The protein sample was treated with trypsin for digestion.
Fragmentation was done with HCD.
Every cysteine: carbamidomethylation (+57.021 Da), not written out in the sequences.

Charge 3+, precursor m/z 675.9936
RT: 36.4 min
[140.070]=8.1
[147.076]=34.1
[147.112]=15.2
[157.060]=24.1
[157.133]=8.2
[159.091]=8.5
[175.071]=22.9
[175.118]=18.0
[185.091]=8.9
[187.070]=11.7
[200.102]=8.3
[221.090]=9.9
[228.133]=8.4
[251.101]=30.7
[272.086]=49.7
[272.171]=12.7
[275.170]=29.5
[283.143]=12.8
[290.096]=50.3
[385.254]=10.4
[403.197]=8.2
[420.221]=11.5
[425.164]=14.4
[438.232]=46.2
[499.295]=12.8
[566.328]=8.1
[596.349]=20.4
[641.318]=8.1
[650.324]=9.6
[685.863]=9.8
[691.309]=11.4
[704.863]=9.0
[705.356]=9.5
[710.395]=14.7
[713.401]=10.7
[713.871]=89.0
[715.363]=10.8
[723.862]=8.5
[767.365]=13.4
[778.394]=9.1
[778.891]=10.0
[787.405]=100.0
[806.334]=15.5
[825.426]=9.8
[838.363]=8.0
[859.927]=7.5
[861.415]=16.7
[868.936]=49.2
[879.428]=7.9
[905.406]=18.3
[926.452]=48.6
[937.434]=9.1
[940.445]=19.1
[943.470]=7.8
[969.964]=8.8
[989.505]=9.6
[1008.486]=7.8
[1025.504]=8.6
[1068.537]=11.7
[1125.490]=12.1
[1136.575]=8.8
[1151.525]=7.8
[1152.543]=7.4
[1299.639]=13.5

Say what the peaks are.
mz,ion
147.112,y1
275.170,y3
438.232,y4
566.328,y5
713.401,y6
713.871,y13^2+
787.405,y14^2+
868.936,y15^2+
926.452,y16^2+
969.964,y17^2+
175.071,b2
290.096,b3
420.221,y4-H2O
704.863,y13-H2O^2+
705.356,y13-NH3^2+
778.394,y14-H2O^2+
778.891,y14-NH3^2+
859.927,y15-H2O^2+
157.060,b2-H2O
272.086,b3-H2O
147.076,a2
221.090,int(YG)

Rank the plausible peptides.
#1 SSDYFGNGRVTEFKYGAK: 0.99

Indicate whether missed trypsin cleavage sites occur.
2, after R9 and K14.